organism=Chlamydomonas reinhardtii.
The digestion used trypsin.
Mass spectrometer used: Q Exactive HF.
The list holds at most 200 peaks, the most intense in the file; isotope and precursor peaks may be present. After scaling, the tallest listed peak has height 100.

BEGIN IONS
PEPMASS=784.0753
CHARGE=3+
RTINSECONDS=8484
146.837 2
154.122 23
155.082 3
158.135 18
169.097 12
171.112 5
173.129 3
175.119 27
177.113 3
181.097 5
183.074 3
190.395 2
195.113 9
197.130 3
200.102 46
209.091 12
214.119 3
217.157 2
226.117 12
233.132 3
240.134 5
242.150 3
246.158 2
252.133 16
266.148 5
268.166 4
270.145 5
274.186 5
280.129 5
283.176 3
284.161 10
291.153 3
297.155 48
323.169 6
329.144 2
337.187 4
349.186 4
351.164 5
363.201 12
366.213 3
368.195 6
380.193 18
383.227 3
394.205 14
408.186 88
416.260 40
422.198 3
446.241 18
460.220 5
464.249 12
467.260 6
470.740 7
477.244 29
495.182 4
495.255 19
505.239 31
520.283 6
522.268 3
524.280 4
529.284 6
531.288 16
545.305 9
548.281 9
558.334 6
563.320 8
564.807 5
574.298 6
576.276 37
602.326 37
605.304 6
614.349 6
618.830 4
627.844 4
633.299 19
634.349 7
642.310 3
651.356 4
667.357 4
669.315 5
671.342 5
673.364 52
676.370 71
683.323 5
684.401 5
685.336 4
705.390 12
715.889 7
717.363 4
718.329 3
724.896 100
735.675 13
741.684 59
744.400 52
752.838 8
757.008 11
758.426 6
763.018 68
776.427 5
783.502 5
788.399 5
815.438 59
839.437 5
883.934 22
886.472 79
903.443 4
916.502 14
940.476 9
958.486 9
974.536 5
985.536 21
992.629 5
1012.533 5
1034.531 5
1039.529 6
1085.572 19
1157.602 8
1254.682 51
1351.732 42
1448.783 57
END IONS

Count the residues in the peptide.
The peptide is 26 residues long.

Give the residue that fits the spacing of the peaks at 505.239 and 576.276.
For a gap of 71.037, the match is alanine (A), with residue mass 71.037.

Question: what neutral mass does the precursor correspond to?
First m/z − 1.00728, then × 3: 2349.204 Da.

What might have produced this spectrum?
(pyro)-QPAQPAGPATPPPATVAAAAADAAVR
Confidence: 99%

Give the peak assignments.
- y16(2+), 724.896
- b4, 408.186
- y10, 886.472
- y15(2+), 676.370
- y9, 815.438
- y16, 1448.783
- y8, 744.400
- y7, 673.364
- y14, 1254.682
- int(PAQ), 297.155
- int(AQ), 200.102
- y15, 1351.732
- y4, 416.260
- y6, 602.326
- b6, 576.276
- b5, 505.239
- a5, 477.244
- y1, 175.119
- y11, 985.536
- b7, 633.299
- int(PAGPAT), 495.255
- a4, 380.193
- y5, 531.288
- a3, 252.133
- int(PAQP), 394.205
- b2, 209.091
- int(QP), 226.117
- int(PA), 169.097
- int(PATPP), 464.249
- int(PPPA), 363.201
- a6, 548.281
- int(PP), 195.113
- int(PPPATV), 563.320
- y16-H2O(2+), 715.889
- int(AQPA), 368.195
- a7, 605.304
- int(PAGP), 323.169
- y5(2+), 266.148
- a2, 181.097
- b3, 280.129
- int(VA), 171.112
- y2, 274.186
- int(PAT), 270.145
- y15-H2O(2+), 667.357
- y14(2+), 627.844
- y7(2+), 337.187
- y14-H2O(2+), 618.830
- int(PAQPAG), 522.268
- int(AAA), 214.119
- int(VAA), 242.150
- int(GP), 155.082
- int(AAAD), 329.144

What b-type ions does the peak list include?
b2, b3, b4, b5, b6 and b7.

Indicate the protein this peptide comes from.
Uncharacterized protein (CHLRE_03g157900v5, A0A2K3DW66), residues 99 to 124.

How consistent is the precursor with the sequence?
The calculated m/z is 784.0765, so the error is -1.5 ppm.

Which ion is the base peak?
The peak at m/z 724.896 belongs to y16(2+), i.e. the last 16 residues (PPPATVAAAAADAAVR), charge 2+.